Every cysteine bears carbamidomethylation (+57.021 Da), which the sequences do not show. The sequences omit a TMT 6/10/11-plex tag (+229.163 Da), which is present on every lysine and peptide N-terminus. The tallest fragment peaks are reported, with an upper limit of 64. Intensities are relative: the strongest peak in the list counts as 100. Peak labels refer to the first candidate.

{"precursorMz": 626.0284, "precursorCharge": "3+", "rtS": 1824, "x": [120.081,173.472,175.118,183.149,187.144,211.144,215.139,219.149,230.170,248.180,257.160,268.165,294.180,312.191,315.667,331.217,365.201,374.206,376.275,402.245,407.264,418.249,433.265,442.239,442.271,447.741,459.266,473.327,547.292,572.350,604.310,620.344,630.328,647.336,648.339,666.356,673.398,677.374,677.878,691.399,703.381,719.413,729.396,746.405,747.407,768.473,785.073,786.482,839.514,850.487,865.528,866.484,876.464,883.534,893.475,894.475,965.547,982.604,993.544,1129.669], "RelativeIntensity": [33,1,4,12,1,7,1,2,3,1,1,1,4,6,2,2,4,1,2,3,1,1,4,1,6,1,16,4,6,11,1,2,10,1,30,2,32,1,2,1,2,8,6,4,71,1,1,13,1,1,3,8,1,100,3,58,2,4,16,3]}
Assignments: {"120.08": "F immonium", "175.12": "y1", "183.15": "int(PL-CO)", "187.14": "int(LT-CO)", "211.14": "int(PL)", "215.14": "int(LT)", "230.17": "intact tag", "294.18": "int(PLT-H2O)", "312.19": "int(PLT)", "331.22": "b1", "402.25": "y4", "418.25": "b2", "433.27": "y9-H2O^2+", "442.24": "y5-NH3", "442.27": "y9^2+", "459.27": "y5", "547.29": "b3", "572.35": "y6", "620.34": "a4", "630.33": "b4-H2O", "648.34": "b4", "673.40": "y7", "719.41": "a5", "729.40": "b5-H2O", "747.41": "b5", "768.47": "y8-H2O", "786.48": "y8", "865.53": "y9-H2O", "866.48": "a6", "876.46": "b6-H2O", "883.53": "y9", "894.48": "b6", "965.55": "a7", "982.60": "y10", "993.54": "b7", "1129.67": "y11"}
Shortlist:
1. TSETVFVPLTIGGGIR, confident, 99%
Modifications: only the fixed ones | Calculated monoisotopic mass: 1875.0669 Da | Intensity explained: 92% | Cleavages seen: 13 of 15 | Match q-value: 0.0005 | Source protein: Imidazole glycerol phosphate synthase hisHF (CTHT_0040360, G0S9Y8) | Organism: Chaetomium thermophilum | Measured neutral mass: 1875.063 Da | Order not shown by the fragments: G13-I15

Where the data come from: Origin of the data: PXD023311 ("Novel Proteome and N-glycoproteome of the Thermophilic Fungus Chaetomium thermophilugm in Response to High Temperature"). This sample is of Thermochaetoides thermophila origin. Recorded for this sample: strain: CGMCC 3.17990; material: mycelium; medium: CCM medium; time: 3 days growth; temperature: 30, 50 and 55 °C mixed in one TMT set; fraction: 2. Digestion enzyme: trypsin. Fragmentation by HCD; spectra measured on Q Exactive Plus.